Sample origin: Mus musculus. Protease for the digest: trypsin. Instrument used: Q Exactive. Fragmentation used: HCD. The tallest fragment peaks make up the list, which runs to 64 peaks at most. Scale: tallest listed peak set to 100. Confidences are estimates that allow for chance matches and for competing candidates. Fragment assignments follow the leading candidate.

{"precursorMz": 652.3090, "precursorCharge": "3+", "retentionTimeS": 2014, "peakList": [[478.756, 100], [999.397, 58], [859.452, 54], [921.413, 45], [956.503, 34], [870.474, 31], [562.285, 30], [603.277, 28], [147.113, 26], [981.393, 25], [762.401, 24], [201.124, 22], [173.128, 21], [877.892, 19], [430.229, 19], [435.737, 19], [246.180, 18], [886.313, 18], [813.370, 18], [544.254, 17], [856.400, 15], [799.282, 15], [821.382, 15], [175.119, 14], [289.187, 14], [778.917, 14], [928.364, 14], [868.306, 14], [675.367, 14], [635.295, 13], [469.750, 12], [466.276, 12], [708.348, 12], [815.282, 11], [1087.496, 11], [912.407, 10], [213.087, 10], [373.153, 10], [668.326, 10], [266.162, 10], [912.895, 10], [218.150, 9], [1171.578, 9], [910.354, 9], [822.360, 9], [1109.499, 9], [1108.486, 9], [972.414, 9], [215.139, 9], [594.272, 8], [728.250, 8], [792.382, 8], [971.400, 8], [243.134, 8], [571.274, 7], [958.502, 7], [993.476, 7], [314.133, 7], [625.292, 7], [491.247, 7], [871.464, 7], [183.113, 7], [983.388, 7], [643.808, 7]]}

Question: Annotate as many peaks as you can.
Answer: 478.756 -> y10 2+, 999.397 -> b10, 859.452 -> y9, 921.413 -> y19 2+, 956.503 -> y10, 562.285 -> y6, 147.113 -> y1, 981.393 -> b10-H2O, 762.401 -> y8, 201.124 -> b2, 173.128 -> a2, 877.892 -> y18 2+, 430.229 -> y9 2+, 813.370 -> y17 2+, 289.187 -> y3, 928.364 -> b9, 675.367 -> y7, 469.750 -> y10-H2O 2+, 912.407 -> y19-H2O 2+, 912.895 -> y19-NH3 2+, 218.150 -> y2, 910.354 -> b9-H2O, 971.400 -> a10, 571.274 -> PSLASD internal, 491.247 -> y5, 183.113 -> b2-H2O

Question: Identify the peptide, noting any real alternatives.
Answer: ISEDSN[Deamidated]HGSAPPSLASDAAK (very likely)

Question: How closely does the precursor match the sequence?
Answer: From the calculated m/z, 652.3045, an error of +6.9 ppm follows.